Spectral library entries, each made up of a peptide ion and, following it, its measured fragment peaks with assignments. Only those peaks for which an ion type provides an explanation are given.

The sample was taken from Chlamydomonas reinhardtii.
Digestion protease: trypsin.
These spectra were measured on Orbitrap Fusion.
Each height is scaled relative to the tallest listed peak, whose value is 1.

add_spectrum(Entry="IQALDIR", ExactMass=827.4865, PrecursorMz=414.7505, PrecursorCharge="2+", moz=np.array([86.097, 101.071, 175.119, 225.124, 242.149, 258.661, 288.203, 349.203, 403.228, 516.312, 587.349, 698.382, 715.404]), rel=np.array([1.00, 0.21, 0.08, 0.05, 0.10, 0.02, 0.54, 0.05, 0.02, 0.05, 0.26, 0.07, 0.06]), ann=["immonium L/I", "immonium Q", "y1", "b2-17", "b2", "y4^2", "y2", "y6-18^2", "y3", "y4", "y5", "y6-17", "y6"])
Probability: 0.99

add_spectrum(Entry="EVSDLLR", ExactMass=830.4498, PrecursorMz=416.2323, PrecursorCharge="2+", moz=np.array([60.045, 72.081, 84.045, 86.097, 102.055, 158.092, 175.071, 175.119, 201.123, 203.066, 211.107, 229.118, 271.175, 288.202, 298.138, 316.149, 384.259, 401.286, 413.168, 498.301, 516.313, 585.335, 603.345]), rel=np.array([0.29, 0.40, 0.14, 0.28, 0.11, 0.03, 0.11, 0.49, 0.78, 0.15, 0.23, 0.07, 0.09, 0.37, 0.09, 0.09, 0.03, 0.81, 0.04, 0.02, 0.32, 0.06, 1.00]), ann=["immonium S", "immonium V", "immonium E-18", "immonium L/I", "a1", "y1-17", "internal SD-28", "y1", "a2", "internal SD", "b2-18", "b2", "y2-17", "y2", "b3-18", "b3", "y3-17", "y3", "b4-18", "y4-18", "y4", "y5-18", "y5"])
Probability: 0.99